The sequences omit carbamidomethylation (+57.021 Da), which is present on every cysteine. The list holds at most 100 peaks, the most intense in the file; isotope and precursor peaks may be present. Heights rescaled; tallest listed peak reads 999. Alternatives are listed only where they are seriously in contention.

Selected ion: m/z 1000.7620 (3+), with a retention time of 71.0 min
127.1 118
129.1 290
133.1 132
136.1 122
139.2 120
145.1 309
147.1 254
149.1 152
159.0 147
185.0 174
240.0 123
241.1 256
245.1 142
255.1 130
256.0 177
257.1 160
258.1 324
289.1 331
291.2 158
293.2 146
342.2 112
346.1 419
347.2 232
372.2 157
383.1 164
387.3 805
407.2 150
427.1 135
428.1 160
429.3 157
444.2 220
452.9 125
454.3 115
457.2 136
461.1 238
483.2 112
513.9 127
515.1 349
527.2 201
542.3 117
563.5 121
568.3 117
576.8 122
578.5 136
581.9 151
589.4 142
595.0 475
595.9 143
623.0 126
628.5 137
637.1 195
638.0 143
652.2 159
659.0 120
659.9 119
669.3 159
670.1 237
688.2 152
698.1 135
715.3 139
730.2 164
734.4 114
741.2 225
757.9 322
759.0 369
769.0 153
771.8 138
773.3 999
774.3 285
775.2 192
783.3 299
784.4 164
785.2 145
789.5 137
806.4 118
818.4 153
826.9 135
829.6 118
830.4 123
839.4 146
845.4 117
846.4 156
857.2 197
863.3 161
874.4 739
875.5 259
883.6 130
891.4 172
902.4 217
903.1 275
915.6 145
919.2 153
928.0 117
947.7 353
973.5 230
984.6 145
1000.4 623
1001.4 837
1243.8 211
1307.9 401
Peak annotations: 289.1 [y(2) +NR], 145.1 [y(2)²⁺], 346.1 [y(3) +G], 461.1 [y(4) +D], 589.4 [y(5) +Q], 773.3 [y(7) +PS], 874.4 [y(8) +T], 973.5 [y(9) +V], 846.4 [y(15)²⁺], 1243.8 [y(23)²⁺], 1307.9 [y(25)²⁺ +GA], 947.7 [y(27)³⁺ +PE], 258.1 [b(2) +CP], 444.2 [b(4) +EG], 515.1 [b(5) +A], 857.2 [b(9)], 240.0 [b(2)-H2O], 839.4 [b(9)-H2O], 133.1 [a(1)], 387.3 [b(3) or y(7)²⁺], 136.1 [Imm-Y], 774.3 [y(7) iso1], 875.5 [y(8) iso1]
Suggested sequence: CPEGAGDAVMYASTECKAEVTPSQDGNR - 0.99
Modified residues: only the fixed ones; Precursor mass error: -1.8 ppm; Bonds covered: 14 of 27; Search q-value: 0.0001; Organism: Mus musculus; Precursor neutral mass: 2999.264 Da

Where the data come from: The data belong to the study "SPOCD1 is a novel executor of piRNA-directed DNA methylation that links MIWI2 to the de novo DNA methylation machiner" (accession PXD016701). Sample source (organism): Mus musculus. The sample: material: foetal testis; time: embryonic day 16.5; genotype: wild type; treatment: benzonase; extract: anti-HA immunoprecipitation. Proteins were subjected to digestion with trypsin. Recorded with HCD fragmentation (instrument: Orbitrap Fusion Lumos). Fragment tolerance: 0.5 m/z.